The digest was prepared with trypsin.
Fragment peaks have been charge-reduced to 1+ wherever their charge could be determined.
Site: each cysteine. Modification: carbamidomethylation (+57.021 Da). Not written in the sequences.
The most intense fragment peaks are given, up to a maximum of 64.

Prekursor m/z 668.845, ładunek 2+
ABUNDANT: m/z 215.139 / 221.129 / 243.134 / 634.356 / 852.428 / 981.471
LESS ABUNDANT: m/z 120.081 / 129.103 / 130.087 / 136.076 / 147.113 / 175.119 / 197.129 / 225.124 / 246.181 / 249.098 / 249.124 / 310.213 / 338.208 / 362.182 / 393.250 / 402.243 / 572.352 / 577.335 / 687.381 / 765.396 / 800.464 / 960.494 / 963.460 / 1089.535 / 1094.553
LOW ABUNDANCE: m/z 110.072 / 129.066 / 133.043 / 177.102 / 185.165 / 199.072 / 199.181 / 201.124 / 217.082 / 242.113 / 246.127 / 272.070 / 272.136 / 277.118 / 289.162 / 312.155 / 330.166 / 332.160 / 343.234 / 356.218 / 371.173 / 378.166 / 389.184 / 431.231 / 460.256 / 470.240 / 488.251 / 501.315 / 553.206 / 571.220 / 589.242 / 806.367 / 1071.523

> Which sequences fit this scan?
ELIESMGPSFVK, probability 0.99

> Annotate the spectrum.
a(2) = 215.139 | b(2) = 243.134 | y(8) = 852.428 | y(6) = 634.356 | y(9) = 981.471 | imm. F = 120.081 | y(5) = 577.335 | y(7) = 765.396 | y(10) = 1094.553 | y(1) = 147.113 | y(1)-H2O = 129.103 | b(2)-H2O = 225.124 | y(9)-H2O = 963.460 | b(3)-H2O = 338.208 | y(1)-NH3 = 130.087 | y(3) = 393.250 | y(2) = 246.181 | int. IES-H2O = 312.155 | int. PSF = 332.160 | int. IES = 330.166 | int. ES-H2O = 199.072 | b(3) = 356.218 | int. ES = 217.082 | int. GPS = 242.113 | int. PSFV = 431.231 | int. GPSF = 389.184